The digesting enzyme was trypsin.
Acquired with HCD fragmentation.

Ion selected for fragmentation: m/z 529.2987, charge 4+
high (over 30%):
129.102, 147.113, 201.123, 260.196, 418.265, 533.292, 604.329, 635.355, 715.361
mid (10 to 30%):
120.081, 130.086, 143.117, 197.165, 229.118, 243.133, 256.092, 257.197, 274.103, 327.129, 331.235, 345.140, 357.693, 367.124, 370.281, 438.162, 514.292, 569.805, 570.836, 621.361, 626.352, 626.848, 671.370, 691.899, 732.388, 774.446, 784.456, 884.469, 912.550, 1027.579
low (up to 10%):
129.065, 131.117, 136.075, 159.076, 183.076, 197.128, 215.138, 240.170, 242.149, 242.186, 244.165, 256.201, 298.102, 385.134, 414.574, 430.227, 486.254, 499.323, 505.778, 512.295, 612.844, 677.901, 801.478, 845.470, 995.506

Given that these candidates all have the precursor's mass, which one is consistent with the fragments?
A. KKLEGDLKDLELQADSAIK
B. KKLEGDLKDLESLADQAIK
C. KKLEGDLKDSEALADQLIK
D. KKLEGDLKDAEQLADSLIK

It's A: KKLEGDLKDLELQADSAIK. Matches (b and y ions) = 20 for A, 15 for B, 11 for C and 11 for D.

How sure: 0.99
Explained peaks: 604.329 -> y6, 129.102 -> b2²⁺, 635.355 -> b11²⁺, 715.361 -> y7-NH3, 533.292 -> y5, 418.265 -> y4, 147.113 -> y1, 260.196 -> y2, 201.123 -> y4-NH3²⁺, 732.388 -> y7, 345.140 -> ADSA internal, 130.086 -> y1-NH3, 570.836 -> b10²⁺, 243.133 -> LE internal, 514.292 -> b9²⁺, 229.118 -> DL internal, 691.899 -> b12²⁺, 626.848 -> b11-NH3²⁺, 256.092 -> ADS-H2O internal, 671.370 -> b6, 626.352 -> b11-H2O²⁺, 784.456 -> b7, 257.197 -> b2, 357.693 -> y7-H2O²⁺, 331.235 -> y3, 274.103 -> ADS internal, 1027.579 -> b9, 370.281 -> b3, 912.550 -> b8, 215.138 -> LE-CO internal, 486.254 -> KDLE internal, 242.186 -> y2-H2O, 242.149 -> LQ internal, 845.470 -> y8, 499.323 -> b4, 505.778 -> b9-NH3²⁺, 159.076 -> SA internal, 240.170 -> b2-NH3